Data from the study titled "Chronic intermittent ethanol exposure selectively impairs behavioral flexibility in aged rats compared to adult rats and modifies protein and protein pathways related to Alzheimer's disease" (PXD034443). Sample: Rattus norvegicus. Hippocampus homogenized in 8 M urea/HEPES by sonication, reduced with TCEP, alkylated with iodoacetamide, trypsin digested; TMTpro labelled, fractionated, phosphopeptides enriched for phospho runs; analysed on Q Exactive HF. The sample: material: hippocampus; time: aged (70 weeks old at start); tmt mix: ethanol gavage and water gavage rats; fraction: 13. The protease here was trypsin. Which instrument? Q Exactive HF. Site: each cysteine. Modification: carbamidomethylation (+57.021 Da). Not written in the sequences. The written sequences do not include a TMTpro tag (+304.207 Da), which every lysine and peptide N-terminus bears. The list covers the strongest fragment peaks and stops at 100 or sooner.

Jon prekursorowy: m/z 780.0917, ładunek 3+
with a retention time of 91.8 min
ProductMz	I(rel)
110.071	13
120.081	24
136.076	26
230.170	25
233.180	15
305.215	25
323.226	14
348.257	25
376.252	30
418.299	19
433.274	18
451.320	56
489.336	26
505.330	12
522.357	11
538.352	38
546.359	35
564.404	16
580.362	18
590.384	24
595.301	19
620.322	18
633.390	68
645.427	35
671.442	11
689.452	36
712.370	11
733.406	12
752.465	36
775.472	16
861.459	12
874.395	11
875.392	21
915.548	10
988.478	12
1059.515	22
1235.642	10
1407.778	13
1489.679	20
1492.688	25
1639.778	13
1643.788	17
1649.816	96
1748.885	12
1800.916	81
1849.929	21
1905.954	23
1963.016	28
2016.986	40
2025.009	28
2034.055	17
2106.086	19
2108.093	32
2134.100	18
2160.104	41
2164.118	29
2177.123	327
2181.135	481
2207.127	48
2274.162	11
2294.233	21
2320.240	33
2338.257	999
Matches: unknown
Neutral mass: 2337.253 Da